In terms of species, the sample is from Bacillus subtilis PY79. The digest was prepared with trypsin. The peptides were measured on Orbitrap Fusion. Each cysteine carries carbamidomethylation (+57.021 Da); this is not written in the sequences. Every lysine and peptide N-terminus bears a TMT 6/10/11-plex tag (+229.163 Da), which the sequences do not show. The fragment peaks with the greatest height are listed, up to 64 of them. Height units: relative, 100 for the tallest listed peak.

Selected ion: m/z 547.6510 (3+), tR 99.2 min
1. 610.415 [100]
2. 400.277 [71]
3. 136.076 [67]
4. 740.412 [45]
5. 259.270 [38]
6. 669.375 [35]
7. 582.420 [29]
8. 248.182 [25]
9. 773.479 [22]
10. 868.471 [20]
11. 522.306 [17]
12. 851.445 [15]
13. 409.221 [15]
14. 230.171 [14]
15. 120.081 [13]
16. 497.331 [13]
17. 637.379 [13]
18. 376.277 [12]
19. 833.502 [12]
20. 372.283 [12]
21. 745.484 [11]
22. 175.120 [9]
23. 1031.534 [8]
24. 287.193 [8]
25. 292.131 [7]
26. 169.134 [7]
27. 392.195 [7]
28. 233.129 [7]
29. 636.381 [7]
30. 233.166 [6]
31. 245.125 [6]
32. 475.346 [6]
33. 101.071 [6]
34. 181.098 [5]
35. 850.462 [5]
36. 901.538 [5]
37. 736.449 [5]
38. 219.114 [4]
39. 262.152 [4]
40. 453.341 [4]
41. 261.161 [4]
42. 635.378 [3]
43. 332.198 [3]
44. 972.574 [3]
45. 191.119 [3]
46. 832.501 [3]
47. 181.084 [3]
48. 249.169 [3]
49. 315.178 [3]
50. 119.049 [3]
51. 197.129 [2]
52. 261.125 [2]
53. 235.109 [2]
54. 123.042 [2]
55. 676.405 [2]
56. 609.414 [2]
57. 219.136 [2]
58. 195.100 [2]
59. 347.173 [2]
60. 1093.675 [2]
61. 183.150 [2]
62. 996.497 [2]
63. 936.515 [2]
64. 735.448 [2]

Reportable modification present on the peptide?
None.

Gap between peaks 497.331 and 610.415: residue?
Observed 113.084, residue mass 113.084, matched to leucine or isoleucine (L/I).

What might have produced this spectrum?
- GLPLYQAFLFSR, probability 99%

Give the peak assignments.
101.07 -> imm Q, 120.08 -> imm F, 136.08 -> imm Y, 175.12 -> y1, 191.12 -> int AF-CO, 219.11 -> int AF, 230.17 -> whole tag, 233.17 -> int FL-CO, 235.11 -> int FS, 245.13 -> y2-NH3, 261.16 -> int FL, 262.15 -> y2, 287.19 -> b1, 292.13 -> int YQ, 332.20 -> int AFL, 347.17 -> int QAF, 372.28 -> a2, 392.20 -> y3-NH3, 400.28 -> b2, 409.22 -> y3, 497.33 -> b3, 522.31 -> y4, 582.42 -> a4, 610.42 -> b4, 669.38 -> y5, 740.41 -> y6, 745.48 -> a5, 773.48 -> b5, 850.46 -> y7-H2O, 851.45 -> y7-NH3, 868.47 -> y7, 901.54 -> b6, 972.57 -> b7, 1031.53 -> y8

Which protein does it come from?
Pyruvate dehydrogenase E1 component subunit alpha (pdhA, P21881), residues 115 to 126.

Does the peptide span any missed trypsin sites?
No, none.

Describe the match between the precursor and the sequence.
m/z calculated: 547.6502. Resulting error: +1.4 ppm.